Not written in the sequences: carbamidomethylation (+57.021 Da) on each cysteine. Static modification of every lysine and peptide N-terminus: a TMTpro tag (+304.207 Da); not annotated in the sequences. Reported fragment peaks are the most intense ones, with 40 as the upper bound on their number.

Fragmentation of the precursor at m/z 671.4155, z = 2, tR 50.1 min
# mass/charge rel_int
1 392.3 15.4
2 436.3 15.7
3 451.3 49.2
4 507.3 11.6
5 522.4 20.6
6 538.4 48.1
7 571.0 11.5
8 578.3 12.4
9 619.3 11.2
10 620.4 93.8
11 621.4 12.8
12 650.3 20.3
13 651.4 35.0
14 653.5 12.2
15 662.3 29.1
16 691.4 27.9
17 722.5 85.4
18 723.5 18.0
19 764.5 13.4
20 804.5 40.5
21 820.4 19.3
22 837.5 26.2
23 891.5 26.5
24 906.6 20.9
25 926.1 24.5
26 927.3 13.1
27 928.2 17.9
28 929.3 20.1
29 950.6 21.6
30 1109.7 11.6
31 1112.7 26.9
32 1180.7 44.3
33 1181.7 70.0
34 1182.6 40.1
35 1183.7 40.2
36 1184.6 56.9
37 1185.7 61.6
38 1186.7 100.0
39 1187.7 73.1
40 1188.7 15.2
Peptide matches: {"SDALLSK": "99%"}
Modified residues: only the fixed ones; Monoisotopic mass: 1340.8161 Da; Mass error: +0.3 ppm; Explained intensity: 25%; Cleavages seen: 6 of 6; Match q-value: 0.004; Source protein: DmX-like protein 2 (DMXL2, Q8TDJ6); Protein positions: 1151-1157; Order not fixed by the main ion series: none
Ions assigned: [(392.3, "b1"), (451.3, "y1"), (507.3, "b2"), (538.4, "y2"), (578.3, "b3"), (651.4, "y3"), (662.3, "precursor-H2O 2+"), (691.4, "b4"), (764.5, "y4"), (804.5, "b5"), (891.5, "b6"), (950.6, "y6")]

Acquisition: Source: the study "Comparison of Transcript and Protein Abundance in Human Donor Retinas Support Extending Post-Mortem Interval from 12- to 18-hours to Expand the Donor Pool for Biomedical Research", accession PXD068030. This sample is of Homo sapiens origin. Recorded for this sample: material: retina (macular punch inferior to fovea); mixed in multiplex: post-mortem interval 12 h and 18 h, 7 donors; fraction: high pH fraction 24% acetonitrile. Digestion protease: trypsin. Acquisition details: instrument Orbitrap Eclipse, fragmentation CID. Low-resolution MS/MS; allow 0.5 m/z on fragment masses.